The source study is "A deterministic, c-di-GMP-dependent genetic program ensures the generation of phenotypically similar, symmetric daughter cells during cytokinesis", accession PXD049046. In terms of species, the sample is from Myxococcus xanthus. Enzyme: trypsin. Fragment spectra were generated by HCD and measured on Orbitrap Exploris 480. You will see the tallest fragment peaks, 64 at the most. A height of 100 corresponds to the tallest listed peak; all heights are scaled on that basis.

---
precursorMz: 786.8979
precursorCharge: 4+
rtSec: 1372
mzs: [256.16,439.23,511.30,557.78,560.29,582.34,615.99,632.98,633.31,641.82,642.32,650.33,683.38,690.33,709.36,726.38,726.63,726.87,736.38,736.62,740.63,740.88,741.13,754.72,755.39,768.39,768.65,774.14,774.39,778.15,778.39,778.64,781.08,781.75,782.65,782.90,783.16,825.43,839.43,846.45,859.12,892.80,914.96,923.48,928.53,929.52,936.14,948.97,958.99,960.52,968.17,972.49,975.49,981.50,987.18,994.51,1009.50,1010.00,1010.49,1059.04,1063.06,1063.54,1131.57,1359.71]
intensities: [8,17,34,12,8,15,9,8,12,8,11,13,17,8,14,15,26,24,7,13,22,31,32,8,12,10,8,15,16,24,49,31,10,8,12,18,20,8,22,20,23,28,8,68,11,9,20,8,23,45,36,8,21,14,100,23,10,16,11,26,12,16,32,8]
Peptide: GQGPETTIVHHAAPAPVAASVGVEYTAPAAPR + a sodium ion in place of a proton (+21.982 Da) (site open) (confidence 0.90)
Protein match: Biotin carboxyl carrier protein of acetyl-CoA carboxylase (accB, A0A7Y4IGU8)
Residues: 65-96
Observed mass: 3143.562 Da
Identified fragments:
- y5++, 256.16
- y5, 511.30
- y6, 582.34
- b13++, 650.33
- y7, 683.38
- b14-NH3++, 690.33
- y29++++, 726.38
- y29++++ isotope, 726.63
- y29++++ 2nd isotope, 726.87
- y30++++, 740.63
- y30++++ isotope, 740.88
- y30++++ 2nd isotope, 741.13
- y23+++, 754.72
- b16-NH3++, 774.39
- p-NH3++++, 782.65
- b16++, 782.90
- y25+++, 825.43
- y17++, 839.43
- y8, 846.45
- y26+++, 859.12
- y27+++, 892.80
- y19-NH3++, 914.96
- y19++, 923.48
- y20++, 958.99
- y29+++, 968.17
- y30+++, 987.18
- y21++, 994.51
- y22++, 1063.06
- y23++, 1131.57